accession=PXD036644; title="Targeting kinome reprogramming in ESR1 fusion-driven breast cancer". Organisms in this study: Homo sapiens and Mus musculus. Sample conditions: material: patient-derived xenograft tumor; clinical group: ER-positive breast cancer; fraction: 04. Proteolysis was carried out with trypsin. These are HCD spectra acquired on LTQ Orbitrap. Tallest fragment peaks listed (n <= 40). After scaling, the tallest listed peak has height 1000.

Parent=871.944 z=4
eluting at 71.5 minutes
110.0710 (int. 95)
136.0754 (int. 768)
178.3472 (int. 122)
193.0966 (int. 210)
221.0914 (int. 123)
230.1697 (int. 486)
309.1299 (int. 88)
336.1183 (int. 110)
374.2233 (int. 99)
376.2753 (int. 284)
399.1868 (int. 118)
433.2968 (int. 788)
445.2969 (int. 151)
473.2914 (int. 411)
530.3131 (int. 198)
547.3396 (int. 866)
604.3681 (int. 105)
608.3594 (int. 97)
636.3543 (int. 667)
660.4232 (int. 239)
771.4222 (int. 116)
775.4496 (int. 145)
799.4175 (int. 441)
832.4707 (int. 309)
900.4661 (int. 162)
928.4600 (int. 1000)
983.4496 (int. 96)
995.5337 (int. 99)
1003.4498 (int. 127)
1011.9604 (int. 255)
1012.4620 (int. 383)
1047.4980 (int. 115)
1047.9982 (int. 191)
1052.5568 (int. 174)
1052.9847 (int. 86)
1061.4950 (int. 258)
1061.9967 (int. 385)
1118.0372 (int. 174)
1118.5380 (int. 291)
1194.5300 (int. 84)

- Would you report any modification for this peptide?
  Yes, the following: a TMT 6/10/11-plex tag on the N-terminus, carbamidomethylation on C9 and a TMT 6/10/11-plex tag on K28.

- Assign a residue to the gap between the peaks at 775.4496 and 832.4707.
  Gap of 57.0211 observed, consistent with residue mass 57.0215 for glycine (G).

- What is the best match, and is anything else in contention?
    [+229.1629]-SGVYYEPSC[+57.0215]TQNVNHGVLVVGYGDLNGK[+229.1629] (prob. 0.99)

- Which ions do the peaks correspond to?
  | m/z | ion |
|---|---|
| 928.4600 | b6 |
| 547.3396 | y3 |
| 433.2968 | y2 |
| 136.0754 | Imm-Y |
| 636.3543 | b4 |
| 230.1697 | intact tag |
| 799.4175 | b5 |
| 473.2914 | b3 |
| 1061.9967 | b17^2 isotope |
| 1012.4620 | b16^2 isotope |
| 832.4707 | y6 |
| 1118.5380 | b18^2 isotope |
| 376.2753 | y1 |
| 1061.4950 | b17^2 |
| 1011.9604 | b16^2 |
| 660.4232 | y4 |
| 193.0966 | int. GY-CO |
| 530.3131 | y3-NH3 |
| 1118.0372 | b18^2 |
| 1052.5568 | y8 |
| 900.4661 | a6 |
| 445.2969 | a3 |
| 775.4496 | y5 |
| 1003.4498 | b16-NH3^2 |
| 221.0914 | int. GY |
| 771.4222 | a5 |
| 336.1183 | int. YGD |
| 995.5337 | y7 |
| 374.2233 | b2 |
| 608.3594 | a4 |
| 983.4496 | b15^2 |
| 110.0710 | Imm-H |
| 309.1299 | int. NHG |
| 1052.9847 | b17-NH3^2 |